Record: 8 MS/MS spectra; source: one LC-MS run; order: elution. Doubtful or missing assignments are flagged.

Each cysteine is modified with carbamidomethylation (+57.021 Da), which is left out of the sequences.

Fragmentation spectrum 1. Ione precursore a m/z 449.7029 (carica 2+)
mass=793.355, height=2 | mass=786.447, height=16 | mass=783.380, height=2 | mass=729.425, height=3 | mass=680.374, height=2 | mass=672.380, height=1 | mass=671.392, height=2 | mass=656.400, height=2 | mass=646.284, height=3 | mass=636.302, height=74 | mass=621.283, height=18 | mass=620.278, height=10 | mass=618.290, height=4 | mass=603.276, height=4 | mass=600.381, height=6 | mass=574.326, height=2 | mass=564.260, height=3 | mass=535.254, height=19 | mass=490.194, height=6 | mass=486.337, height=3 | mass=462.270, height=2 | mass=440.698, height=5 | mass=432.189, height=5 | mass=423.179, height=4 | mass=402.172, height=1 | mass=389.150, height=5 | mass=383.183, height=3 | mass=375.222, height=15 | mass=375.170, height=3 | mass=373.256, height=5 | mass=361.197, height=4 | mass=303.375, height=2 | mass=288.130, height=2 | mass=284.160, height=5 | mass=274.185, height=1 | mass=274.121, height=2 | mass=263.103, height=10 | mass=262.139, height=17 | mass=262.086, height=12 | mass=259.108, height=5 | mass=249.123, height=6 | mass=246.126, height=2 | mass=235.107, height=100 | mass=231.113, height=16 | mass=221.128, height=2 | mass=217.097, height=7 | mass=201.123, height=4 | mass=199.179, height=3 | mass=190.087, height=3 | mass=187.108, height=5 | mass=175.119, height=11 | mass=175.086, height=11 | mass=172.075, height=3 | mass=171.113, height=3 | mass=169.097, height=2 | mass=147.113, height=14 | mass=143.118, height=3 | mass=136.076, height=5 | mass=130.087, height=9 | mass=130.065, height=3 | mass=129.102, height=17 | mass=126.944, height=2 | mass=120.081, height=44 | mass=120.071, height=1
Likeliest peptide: DFTCLDK - fairly high, 95%
Identified fragments:
mass=793.355, height=2 [none] | mass=786.447, height=16 [none] | mass=783.380, height=2 [none] | mass=729.425, height=3 [none] | mass=680.374, height=2 [none] | mass=672.380, height=1 [none] | mass=671.392, height=2 [none] | mass=656.400, height=2 [none] | mass=646.284, height=3 [none] | mass=636.302, height=74 [y5] | mass=621.283, height=18 [none] | mass=620.278, height=10 [none] | mass=618.290, height=4 [y5-H2O] | mass=603.276, height=4 [none] | mass=600.381, height=6 [none] | mass=574.326, height=2 [none] | mass=564.260, height=3 [none] | mass=535.254, height=19 [y4] | mass=490.194, height=6 [int TCLD] | mass=486.337, height=3 [none] | mass=462.270, height=2 [none] | mass=440.698, height=5 [precursor-H2O 2+] | mass=432.189, height=5 [none] | mass=423.179, height=4 [none] | mass=402.172, height=1 [none] | mass=389.150, height=5 [int CLD] | mass=383.183, height=3 [y6-H2O 2+] | mass=375.222, height=15 [y3] | mass=375.170, height=3 [int TCL] | mass=373.256, height=5 [none] | mass=361.197, height=4 [none] | mass=303.375, height=2 [none] | mass=288.130, height=2 [none] | mass=284.160, height=5 [none] | mass=274.185, height=1 [none] | mass=274.121, height=2 [int CL] | mass=263.103, height=10 [b2] | mass=262.139, height=17 [y2] | mass=262.086, height=12 [int TC] | mass=259.108, height=5 [none] | mass=249.123, height=6 [int FT] | mass=246.126, height=2 [int CL-CO] | mass=235.107, height=100 [a2] | mass=231.113, height=16 [int FT-H2O] | mass=221.128, height=2 [int FT-CO] | mass=217.097, height=7 [none] | mass=201.123, height=4 [none] | mass=199.179, height=3 [none] | mass=190.087, height=3 [none] | mass=187.108, height=5 [none] | mass=175.119, height=11 [none] | mass=175.086, height=11 [none] | mass=172.075, height=3 [none] | mass=171.113, height=3 [none] | mass=169.097, height=2 [none] | mass=147.113, height=14 [y1] | mass=143.118, height=3 [none] | mass=136.076, height=5 [none] | mass=130.087, height=9 [y1-NH3] | mass=130.065, height=3 [none] | mass=129.102, height=17 [y1-H2O] | mass=126.944, height=2 [none] | mass=120.081, height=44 [F immonium] | mass=120.071, height=1 [none]

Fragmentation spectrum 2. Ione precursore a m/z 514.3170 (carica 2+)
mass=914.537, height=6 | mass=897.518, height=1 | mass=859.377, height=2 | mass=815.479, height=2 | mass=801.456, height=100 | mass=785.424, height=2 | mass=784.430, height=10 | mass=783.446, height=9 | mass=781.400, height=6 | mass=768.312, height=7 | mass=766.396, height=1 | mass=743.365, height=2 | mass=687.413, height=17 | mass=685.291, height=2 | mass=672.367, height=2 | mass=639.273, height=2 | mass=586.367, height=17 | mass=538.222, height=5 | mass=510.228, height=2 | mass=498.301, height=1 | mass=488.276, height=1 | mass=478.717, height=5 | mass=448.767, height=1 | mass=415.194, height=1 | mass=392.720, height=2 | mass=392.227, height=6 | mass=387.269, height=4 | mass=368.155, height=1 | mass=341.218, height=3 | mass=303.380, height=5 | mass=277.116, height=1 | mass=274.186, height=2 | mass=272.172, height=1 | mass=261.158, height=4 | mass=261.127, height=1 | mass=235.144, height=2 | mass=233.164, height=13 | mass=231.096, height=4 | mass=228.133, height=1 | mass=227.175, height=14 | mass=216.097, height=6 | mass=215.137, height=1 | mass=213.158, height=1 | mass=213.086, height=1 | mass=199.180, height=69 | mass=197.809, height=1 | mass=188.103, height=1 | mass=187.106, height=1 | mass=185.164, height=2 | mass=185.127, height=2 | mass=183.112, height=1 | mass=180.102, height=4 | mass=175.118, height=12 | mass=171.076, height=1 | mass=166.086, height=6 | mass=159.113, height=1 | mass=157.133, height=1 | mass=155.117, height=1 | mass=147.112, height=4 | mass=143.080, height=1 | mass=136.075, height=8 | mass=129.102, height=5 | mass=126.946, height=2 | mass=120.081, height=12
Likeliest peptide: LINTAQIVR - high, 98%
Identified fragments:
mass=914.537, height=6 [y8] | mass=897.518, height=1 [y8-NH3] | mass=859.377, height=2 [none] | mass=815.479, height=2 [none] | mass=801.456, height=100 [y7] | mass=785.424, height=2 [none] | mass=784.430, height=10 [y7-NH3] | mass=783.446, height=9 [y7-H2O] | mass=781.400, height=6 [none] | mass=768.312, height=7 [none] | mass=766.396, height=1 [none] | mass=743.365, height=2 [none] | mass=687.413, height=17 [y6] | mass=685.291, height=2 [none] | mass=672.367, height=2 [none] | mass=639.273, height=2 [none] | mass=586.367, height=17 [y5] | mass=538.222, height=5 [none] | mass=510.228, height=2 [none] | mass=498.301, height=1 [y4-NH3] | mass=488.276, height=1 [none] | mass=478.717, height=5 [none] | mass=448.767, height=1 [y8-H2O 2+] | mass=415.194, height=1 [int NTAQ] | mass=392.720, height=2 [y7-NH3 2+] | mass=392.227, height=6 [y7-H2O 2+] | mass=387.269, height=4 [y3] | mass=368.155, height=1 [none] | mass=341.218, height=3 [b3] | mass=303.380, height=5 [none] | mass=277.116, height=1 [none] | mass=274.186, height=2 [y2] | mass=272.172, height=1 [none] | mass=261.158, height=4 [none] | mass=261.127, height=1 [none] | mass=235.144, height=2 [none] | mass=233.164, height=13 [none] | mass=231.096, height=4 [none] | mass=228.133, height=1 [int IN] | mass=227.175, height=14 [b2] | mass=216.097, height=6 [int NT] | mass=215.137, height=1 [none] | mass=213.158, height=1 [int IV] | mass=213.086, height=1 [none] | mass=199.180, height=69 [a2] | mass=197.809, height=1 [none] | mass=188.103, height=1 [int NT-CO] | mass=187.106, height=1 [none] | mass=185.164, height=2 [int IV-CO] | mass=185.127, height=2 [none] | mass=183.112, height=1 [none] | mass=180.102, height=4 [none] | mass=175.118, height=12 [y1] | mass=171.076, height=1 [none] | mass=166.086, height=6 [none] | mass=159.113, height=1 [none] | mass=157.133, height=1 [none] | mass=155.117, height=1 [none] | mass=147.112, height=4 [none] | mass=143.080, height=1 [none] | mass=136.075, height=8 [none] | mass=129.102, height=5 [none] | mass=126.946, height=2 [none] | mass=120.081, height=12 [none]

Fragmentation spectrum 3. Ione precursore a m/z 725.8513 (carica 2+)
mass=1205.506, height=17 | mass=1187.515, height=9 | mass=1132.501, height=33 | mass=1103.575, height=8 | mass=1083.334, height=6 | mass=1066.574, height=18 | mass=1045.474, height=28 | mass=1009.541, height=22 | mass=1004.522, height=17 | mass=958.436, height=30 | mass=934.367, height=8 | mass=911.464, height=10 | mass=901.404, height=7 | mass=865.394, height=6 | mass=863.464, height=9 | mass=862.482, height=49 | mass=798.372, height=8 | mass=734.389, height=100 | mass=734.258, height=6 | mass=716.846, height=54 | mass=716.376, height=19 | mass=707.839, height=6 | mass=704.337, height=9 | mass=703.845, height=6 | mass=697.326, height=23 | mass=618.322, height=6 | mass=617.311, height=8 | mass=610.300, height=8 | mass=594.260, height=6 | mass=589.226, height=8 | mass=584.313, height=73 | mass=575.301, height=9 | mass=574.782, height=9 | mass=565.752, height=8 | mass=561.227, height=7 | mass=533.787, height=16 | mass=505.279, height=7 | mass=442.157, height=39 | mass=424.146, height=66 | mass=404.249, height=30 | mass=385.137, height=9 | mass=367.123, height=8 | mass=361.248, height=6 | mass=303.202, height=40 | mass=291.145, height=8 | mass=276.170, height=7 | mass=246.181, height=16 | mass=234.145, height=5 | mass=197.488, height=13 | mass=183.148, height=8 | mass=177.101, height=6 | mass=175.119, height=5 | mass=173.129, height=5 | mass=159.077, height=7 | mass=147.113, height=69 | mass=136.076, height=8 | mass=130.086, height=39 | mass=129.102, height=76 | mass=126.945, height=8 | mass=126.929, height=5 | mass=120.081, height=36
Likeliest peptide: unassigned

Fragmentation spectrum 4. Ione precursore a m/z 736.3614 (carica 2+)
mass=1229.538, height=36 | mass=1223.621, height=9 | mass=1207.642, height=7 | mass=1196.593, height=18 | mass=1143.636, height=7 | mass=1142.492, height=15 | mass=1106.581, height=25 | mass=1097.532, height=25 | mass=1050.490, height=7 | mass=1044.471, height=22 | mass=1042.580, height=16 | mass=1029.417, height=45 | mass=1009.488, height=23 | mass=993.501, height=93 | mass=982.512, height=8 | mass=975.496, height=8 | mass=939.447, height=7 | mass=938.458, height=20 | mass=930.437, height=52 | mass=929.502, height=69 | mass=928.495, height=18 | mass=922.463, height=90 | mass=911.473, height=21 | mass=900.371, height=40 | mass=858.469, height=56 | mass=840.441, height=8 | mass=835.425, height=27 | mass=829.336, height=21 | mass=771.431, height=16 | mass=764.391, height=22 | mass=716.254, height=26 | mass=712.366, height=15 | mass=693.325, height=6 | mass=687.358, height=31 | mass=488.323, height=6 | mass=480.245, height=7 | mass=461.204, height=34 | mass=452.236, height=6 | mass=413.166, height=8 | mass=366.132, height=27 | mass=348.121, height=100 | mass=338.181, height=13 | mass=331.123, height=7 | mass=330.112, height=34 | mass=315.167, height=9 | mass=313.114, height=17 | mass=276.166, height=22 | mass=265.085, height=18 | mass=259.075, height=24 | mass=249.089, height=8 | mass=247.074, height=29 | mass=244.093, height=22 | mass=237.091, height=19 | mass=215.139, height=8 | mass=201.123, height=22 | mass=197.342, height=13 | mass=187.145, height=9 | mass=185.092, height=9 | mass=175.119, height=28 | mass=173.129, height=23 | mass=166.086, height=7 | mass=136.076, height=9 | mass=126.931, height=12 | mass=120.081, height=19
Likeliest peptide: no peptide assigned

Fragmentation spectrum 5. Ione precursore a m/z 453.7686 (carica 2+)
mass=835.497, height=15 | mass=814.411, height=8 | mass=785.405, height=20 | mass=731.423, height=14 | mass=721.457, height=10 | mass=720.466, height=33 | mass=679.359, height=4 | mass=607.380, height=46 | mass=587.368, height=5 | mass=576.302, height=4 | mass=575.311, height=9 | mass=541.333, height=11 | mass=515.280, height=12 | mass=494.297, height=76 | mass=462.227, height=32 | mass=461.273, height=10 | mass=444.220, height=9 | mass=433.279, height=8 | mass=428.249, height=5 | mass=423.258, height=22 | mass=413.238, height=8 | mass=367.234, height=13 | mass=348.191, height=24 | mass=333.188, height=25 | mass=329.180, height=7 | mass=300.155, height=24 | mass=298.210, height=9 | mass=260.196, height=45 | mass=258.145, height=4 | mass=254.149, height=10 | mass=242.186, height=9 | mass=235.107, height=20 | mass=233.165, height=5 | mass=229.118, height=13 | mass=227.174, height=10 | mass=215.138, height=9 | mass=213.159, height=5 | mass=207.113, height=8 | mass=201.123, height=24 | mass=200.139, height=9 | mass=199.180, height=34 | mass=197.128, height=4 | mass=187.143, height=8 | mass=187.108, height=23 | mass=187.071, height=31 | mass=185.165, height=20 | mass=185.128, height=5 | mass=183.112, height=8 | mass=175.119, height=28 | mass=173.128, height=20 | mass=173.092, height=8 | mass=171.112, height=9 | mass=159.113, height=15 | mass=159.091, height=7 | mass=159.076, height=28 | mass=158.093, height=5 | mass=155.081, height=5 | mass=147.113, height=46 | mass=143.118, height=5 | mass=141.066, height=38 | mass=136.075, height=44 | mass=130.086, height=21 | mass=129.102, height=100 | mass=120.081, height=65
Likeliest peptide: ADLIAYLK - high, 98%
Identified fragments:
mass=835.497, height=15 [y7] | mass=814.411, height=8 [none] | mass=785.405, height=20 [none] | mass=731.423, height=14 [none] | mass=721.457, height=10 [none] | mass=720.466, height=33 [y6] | mass=679.359, height=4 [none] | mass=607.380, height=46 [y5] | mass=587.368, height=5 [none] | mass=576.302, height=4 [none] | mass=575.311, height=9 [none] | mass=541.333, height=11 [none] | mass=515.280, height=12 [none] | mass=494.297, height=76 [y4] | mass=462.227, height=32 [none] | mass=461.273, height=10 [int LIAY] | mass=444.220, height=9 [none] | mass=433.279, height=8 [none] | mass=428.249, height=5 [none] | mass=423.258, height=22 [y3] | mass=413.238, height=8 [b4] | mass=367.234, height=13 [none] | mass=348.191, height=24 [int IAY] | mass=333.188, height=25 [none] | mass=329.180, height=7 [none] | mass=300.155, height=24 [b3] | mass=298.210, height=9 [int LIA] | mass=260.196, height=45 [y2] | mass=258.145, height=4 [none] | mass=254.149, height=10 [none] | mass=242.186, height=9 [y2-H2O] | mass=235.107, height=20 [none] | mass=233.165, height=5 [none] | mass=229.118, height=13 [none] | mass=227.174, height=10 [none] | mass=215.138, height=9 [none] | mass=213.159, height=5 [none] | mass=207.113, height=8 [none] | mass=201.123, height=24 [none] | mass=200.139, height=9 [none] | mass=199.180, height=34 [none] | mass=197.128, height=4 [none] | mass=187.143, height=8 [none] | mass=187.108, height=23 [none] | mass=187.071, height=31 [b2] | mass=185.165, height=20 [none] | mass=185.128, height=5 [none] | mass=183.112, height=8 [none] | mass=175.119, height=28 [none] | mass=173.128, height=20 [none] | mass=173.092, height=8 [none] | mass=171.112, height=9 [none] | mass=159.113, height=15 [none] | mass=159.091, height=7 [none] | mass=159.076, height=28 [a2] | mass=158.093, height=5 [none] | mass=155.081, height=5 [none] | mass=147.113, height=46 [y1] | mass=143.118, height=5 [none] | mass=141.066, height=38 [none] | mass=136.075, height=44 [Y immonium] | mass=130.086, height=21 [y1-NH3] | mass=129.102, height=100 [y1-H2O] | mass=120.081, height=65 [none]

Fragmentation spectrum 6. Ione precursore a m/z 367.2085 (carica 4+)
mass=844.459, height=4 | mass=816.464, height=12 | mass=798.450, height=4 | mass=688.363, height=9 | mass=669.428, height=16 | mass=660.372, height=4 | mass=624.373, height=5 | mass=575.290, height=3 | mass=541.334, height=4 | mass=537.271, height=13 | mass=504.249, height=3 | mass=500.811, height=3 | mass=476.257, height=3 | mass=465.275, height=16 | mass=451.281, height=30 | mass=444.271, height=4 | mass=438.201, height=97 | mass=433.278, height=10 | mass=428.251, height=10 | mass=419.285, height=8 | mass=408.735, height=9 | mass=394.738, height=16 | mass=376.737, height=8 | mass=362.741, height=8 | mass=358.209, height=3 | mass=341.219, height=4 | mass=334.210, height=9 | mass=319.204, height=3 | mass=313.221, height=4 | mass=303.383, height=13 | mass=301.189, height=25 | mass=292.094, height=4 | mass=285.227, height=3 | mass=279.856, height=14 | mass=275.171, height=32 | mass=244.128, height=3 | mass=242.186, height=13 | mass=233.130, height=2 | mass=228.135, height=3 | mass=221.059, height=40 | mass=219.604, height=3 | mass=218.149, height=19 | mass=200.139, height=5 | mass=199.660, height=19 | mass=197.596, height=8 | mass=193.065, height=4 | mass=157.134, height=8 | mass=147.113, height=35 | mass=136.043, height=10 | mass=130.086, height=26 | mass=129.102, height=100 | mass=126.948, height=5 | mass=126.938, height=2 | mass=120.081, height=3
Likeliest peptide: unknown

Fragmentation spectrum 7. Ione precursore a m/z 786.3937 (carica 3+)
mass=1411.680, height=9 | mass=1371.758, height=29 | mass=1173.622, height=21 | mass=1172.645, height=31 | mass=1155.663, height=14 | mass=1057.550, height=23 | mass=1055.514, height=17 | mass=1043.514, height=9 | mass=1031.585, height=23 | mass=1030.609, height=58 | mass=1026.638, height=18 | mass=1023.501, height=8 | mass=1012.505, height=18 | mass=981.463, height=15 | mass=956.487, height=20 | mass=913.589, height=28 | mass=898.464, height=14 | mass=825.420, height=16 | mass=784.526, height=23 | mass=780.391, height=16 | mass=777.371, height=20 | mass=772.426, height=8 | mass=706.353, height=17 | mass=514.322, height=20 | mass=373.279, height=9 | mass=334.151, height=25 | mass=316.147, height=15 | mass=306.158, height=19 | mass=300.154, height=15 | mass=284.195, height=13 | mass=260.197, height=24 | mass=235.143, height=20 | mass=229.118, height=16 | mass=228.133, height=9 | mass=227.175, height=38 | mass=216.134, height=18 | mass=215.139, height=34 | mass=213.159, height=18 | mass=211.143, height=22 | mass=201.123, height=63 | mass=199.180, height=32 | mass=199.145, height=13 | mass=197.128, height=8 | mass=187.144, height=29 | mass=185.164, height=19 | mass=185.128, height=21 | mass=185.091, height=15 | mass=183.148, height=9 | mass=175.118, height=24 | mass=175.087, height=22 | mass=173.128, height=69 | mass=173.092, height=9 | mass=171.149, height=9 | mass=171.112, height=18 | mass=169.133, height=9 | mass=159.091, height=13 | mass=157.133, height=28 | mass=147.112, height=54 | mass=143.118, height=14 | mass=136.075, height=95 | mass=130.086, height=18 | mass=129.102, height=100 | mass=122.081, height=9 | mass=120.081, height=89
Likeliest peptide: unidentified

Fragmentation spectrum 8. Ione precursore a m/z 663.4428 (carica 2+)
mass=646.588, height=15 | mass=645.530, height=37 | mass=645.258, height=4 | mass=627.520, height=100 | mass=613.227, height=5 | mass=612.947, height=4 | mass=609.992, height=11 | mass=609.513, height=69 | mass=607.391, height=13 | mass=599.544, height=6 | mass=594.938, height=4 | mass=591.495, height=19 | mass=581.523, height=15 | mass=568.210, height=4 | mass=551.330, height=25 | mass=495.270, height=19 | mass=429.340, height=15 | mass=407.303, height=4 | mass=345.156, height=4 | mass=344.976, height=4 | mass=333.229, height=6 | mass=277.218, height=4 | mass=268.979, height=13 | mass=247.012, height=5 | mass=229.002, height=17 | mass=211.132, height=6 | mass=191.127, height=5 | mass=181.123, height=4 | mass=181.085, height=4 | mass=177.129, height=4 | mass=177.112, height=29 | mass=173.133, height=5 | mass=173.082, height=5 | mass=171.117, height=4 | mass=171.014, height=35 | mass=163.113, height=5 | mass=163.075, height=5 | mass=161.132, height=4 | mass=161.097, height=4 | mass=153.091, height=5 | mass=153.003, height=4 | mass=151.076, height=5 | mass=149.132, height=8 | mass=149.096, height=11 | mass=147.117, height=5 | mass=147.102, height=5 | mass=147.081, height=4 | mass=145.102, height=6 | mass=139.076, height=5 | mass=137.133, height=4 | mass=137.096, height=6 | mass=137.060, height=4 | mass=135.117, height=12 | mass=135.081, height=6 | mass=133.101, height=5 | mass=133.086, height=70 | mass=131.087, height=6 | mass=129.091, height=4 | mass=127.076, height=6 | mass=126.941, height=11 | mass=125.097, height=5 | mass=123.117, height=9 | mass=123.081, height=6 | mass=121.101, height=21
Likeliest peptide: not identified

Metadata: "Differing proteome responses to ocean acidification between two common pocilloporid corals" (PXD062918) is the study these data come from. Organism(s): Stylophora pistillata. The study asks how two pocilloporid corals, Stylophora pistillata and Pocillopora damicornis, adjust their proteomes to ocean acidification. Colonies were kept for about two months in seawater at control (~480 ppm), moderate (~940 ppm) or high (~2800 ppm) pCO2, and whole-body tissue was analysed by label-free quantitative proteomics with three or more replicates per species and treatment. Conditions of this sample: material: whole body tissue; treatment: seawater pCO2 ~940 ppm; time: 62 days; medium: seawater at 28 C; method: Q Exactive HF, label-free. The protease here was trypsin. For these spectra the fragmentation method was HCD.